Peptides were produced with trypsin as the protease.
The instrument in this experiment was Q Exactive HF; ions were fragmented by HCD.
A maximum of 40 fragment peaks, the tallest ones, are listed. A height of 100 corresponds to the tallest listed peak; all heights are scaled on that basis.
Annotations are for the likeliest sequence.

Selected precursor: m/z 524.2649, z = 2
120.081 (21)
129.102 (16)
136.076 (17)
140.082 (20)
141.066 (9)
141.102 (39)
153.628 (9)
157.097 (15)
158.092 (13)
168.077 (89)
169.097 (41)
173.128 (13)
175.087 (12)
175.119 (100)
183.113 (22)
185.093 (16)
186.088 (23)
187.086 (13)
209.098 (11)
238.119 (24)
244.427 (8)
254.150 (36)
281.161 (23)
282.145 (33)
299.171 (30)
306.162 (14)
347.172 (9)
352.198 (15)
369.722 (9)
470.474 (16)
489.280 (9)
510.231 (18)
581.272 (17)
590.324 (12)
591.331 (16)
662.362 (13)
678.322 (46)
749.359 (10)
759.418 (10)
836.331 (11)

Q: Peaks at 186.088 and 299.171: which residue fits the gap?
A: Peak-to-peak difference 113.083; matches leucine or isoleucine (L/I), residue mass 113.084.

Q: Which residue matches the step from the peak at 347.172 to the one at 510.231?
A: Gap of 163.059 observed, consistent with residue mass 163.063 for tyrosine (Y).

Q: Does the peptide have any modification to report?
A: No, none.

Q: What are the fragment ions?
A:
| m/z | ion |
|---|---|
| 175.119 | y1 |
| 347.172 | y3 |
| 510.231 | y4 |
| 581.272 | y5 |
| 678.322 | y6 |
| 749.359 | y7 |
| 186.088 | b2 |
| 299.171 | b3 |
| 168.077 | b2-H2O |
| 281.161 | b3-H2O |
| 282.145 | b3-NH3 |
| 352.198 | b4-H2O |
| 158.092 | a2 |
| 141.102 | int AP-CO |
| 169.097 | int AP |
| 136.076 | Y immonium |

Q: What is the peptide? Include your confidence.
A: QGIAPAYGDR
ID confidence: 0.99
Also possible: n/a

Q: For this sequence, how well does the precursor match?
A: m/z calculated: 524.2645. Resulting error: +0.7 ppm.

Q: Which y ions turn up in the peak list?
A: y1, y3, y4, y5, y6 and y7.